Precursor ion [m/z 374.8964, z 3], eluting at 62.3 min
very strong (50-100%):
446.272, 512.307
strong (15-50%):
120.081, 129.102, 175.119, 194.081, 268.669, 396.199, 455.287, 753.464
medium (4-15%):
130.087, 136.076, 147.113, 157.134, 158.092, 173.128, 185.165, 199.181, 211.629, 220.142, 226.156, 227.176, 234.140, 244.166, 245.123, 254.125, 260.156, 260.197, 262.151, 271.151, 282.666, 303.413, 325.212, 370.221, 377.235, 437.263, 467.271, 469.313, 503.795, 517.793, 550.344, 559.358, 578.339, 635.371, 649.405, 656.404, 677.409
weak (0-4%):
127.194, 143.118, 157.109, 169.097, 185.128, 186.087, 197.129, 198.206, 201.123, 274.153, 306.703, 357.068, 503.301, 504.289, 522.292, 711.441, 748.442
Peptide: VNRPPLALSR
Estimated probability: 50%
Alternative assignments: VNRPPIALSR, 50%
I/L variants: identical fragment masses.
Labelled peaks, taking the likeliest candidate: y1+ +R (175.119), y2+ +S (262.151), y4+ +AL (446.272), y5+ +L (559.358), y6+ +P (656.404), y7+ +P (753.464), y7++ (377.235), y8++ +R (455.287), y9++ +N (512.307), b3+ +VNR (370.221), b4+ +P (467.271), b4++ (234.140), b5++ +P (282.666), b6+ +L (677.409), b7+ +A (748.442), y1-H2O+ (157.109), y1-NH3+ (158.092), y2-NH3+ (245.123), y9-H2O++ (503.301), y9-NH3++ (503.795), b5-NH3++ (274.153), int. LA-CO (157.134), int. LS-CO (173.128), int. LA (185.128), int. LS (201.123), int. NR (271.151)

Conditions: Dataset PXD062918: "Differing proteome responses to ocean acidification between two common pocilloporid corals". In terms of species, the sample is from Stylophora pistillata. Experimental condition: material: whole body tissue; treatment: seawater pCO2 ~480 ppm (control); time: 62 days; medium: seawater at 28 C; method: Q Exactive HF, label-free. Enzyme used for proteolysis: trypsin. Precursor fragmentation: HCD.